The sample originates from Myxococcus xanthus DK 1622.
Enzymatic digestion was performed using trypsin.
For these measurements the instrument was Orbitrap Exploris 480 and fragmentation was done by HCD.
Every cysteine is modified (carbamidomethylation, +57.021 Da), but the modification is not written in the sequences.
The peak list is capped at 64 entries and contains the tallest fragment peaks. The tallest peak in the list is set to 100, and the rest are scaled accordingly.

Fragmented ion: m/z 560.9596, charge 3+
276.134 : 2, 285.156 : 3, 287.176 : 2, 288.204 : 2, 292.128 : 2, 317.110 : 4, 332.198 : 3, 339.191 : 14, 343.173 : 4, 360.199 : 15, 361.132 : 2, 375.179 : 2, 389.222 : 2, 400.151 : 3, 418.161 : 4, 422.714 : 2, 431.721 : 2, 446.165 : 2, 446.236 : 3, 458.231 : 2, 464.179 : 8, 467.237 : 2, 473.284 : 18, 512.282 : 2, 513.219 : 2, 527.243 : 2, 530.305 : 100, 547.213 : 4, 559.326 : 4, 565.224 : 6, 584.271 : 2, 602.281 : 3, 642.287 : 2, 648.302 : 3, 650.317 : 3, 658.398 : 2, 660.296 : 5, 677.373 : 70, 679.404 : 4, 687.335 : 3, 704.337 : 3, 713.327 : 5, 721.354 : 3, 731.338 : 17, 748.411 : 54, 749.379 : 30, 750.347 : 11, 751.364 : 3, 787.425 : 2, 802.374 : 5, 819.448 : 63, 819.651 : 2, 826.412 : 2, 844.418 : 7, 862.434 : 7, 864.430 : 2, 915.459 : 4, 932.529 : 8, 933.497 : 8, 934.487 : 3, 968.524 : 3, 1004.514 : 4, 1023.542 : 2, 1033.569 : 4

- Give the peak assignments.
  m/z 276.134: int. AFG
m/z 285.156: int. GLN
m/z 292.128: int. FGS
m/z 317.110: int. GSGD
m/z 332.198: b(3)
m/z 339.191: y(6)²⁺
m/z 343.173: y(3)-NH3
m/z 360.199: y(3)
m/z 389.222: b(4)
m/z 473.284: y(4)
m/z 530.305: y(5)
m/z 648.302: b(7)
m/z 677.373: y(6)
m/z 731.338: b(8)-H2O
m/z 748.411: y(7)
m/z 819.448: y(8)
m/z 844.418: b(9)-H2O
m/z 862.434: b(9)
m/z 915.459: b(10)-H2O
m/z 932.529: y(9)
m/z 1004.514: b(11)

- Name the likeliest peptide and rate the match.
  ALFGSGDTIAAFGLNAR
Posterior probability: 99%
Close rivals: none